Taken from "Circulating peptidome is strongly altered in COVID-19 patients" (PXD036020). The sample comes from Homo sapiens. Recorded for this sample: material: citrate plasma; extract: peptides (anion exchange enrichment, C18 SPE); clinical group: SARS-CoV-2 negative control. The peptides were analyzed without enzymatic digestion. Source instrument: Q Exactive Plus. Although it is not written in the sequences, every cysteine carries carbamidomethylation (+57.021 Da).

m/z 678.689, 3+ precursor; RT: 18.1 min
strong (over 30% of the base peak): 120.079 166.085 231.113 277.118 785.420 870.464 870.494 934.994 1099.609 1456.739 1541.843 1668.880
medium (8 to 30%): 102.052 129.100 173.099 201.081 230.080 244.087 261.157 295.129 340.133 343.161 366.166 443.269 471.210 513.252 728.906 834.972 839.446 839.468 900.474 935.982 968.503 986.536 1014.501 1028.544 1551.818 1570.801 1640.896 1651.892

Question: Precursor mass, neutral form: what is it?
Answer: The m/z less the proton mass (1.00728), all multiplied by 3, is 2033.045 Da.

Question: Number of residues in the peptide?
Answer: It has 18 residues.

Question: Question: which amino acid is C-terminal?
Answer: Phenylalanine, written F.

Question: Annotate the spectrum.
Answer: 166.085 -> y1 +F, 295.129 -> y2 +E, 366.166 -> y3 +A, 443.269 -> b4, 839.468 -> b8, 986.536 -> b9 +F, 1099.609 -> b10 +L, 1456.739 -> b13 +QDN, 785.420 -> b14++ +I, 1668.880 -> b15 +V, 870.464 -> b16++ +A, 934.994 -> b17++ +E, 277.118 -> y2-H2O, 968.503 -> b9-H2O, 1551.818 -> b14-H2O, 1651.892 -> b15-NH3, 1640.896 -> a15, 230.080 -> int DN, 343.161 -> int DNI, 120.079 -> immonium F

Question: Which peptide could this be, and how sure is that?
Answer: AKKDPEGLFLQDNIVAEF (confidence 0.99)

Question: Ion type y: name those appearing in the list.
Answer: y1, y2 and y3.

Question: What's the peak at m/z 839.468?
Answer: m/z 839.468 is labelled b8, which refers to the first 8 residues (AKKDPEGL), charge 1+.

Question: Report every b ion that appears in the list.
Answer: b4, b8, b9, b10, b13, b14, b15, b16 and b17.

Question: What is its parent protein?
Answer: Retinol-binding protein 4 (RBP4, P02753), residues 46 to 63.